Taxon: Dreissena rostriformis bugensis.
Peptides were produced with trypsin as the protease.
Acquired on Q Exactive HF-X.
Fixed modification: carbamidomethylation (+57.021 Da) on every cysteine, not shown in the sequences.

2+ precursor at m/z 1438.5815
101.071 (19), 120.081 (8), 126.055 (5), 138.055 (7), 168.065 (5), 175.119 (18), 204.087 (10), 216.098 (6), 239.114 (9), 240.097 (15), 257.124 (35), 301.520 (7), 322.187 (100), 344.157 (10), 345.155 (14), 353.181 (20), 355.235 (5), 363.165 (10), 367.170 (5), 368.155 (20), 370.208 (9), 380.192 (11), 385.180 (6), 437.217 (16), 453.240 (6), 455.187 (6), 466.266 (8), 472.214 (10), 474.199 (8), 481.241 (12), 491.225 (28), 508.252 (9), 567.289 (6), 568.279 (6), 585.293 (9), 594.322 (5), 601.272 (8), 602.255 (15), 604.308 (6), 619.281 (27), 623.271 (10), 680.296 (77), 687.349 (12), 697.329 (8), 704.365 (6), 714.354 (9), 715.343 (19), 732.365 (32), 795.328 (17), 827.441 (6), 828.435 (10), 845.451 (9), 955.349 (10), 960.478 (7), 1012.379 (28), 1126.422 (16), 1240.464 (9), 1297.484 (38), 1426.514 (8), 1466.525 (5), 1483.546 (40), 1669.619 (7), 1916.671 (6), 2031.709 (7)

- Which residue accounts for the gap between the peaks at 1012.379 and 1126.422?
  A gap of 114.043 fits asparagine (N), residue mass 114.043.

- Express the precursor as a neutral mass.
  Applying (m/z − 1.00728) × 2 yields 2875.148 Da.

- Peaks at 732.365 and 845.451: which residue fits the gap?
  A gap of 113.086 fits leucine or isoleucine (L/I), residue mass 113.084.

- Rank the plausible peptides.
  FSQQQLIDCSWGEGNNGCDGGEDFR
Confidence in the match: 99%

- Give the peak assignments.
  175.119 is y1 +R | 322.187 is y2 +F | 437.217 is y3 +D | 623.271 is y5 +GE | 680.296 is y6 +G | 795.328 is y7 +D | 955.349 is y8 +C | 1012.379 is y9 +G | 1126.422 is y10 +N | 1240.464 is y11 +N | 1297.484 is y12 +G | 1426.514 is y13 +E | 1483.546 is y14 +G | 1669.619 is y15 +W | 1916.671 is y17 +CS | 2031.709 is y18 +D | 363.165 is b3 +FSQ | 491.225 is b4 +Q | 619.281 is b5 +Q | 732.365 is b6 +L | 845.451 is b7 +I | 960.478 is b8 +D | 1466.525 is y14-NH3 | 345.155 is b3-H2O | 474.199 is b4-NH3 | 601.272 is b5-H2O | 602.255 is b5-NH3 | 714.354 is b6-H2O | 715.343 is b6-NH3 | 827.441 is b7-H2O | 828.435 is b7-NH3 | 216.098 is int(SQ) | 257.124 is int(QQ) | 344.157 is int(SQQ) | 355.235 is int(QLI) | 370.208 is int(QQL) | 385.180 is int(QQQ) | 472.214 is int(SQQQ) | 101.071 is Q immonium | 120.081 is F immonium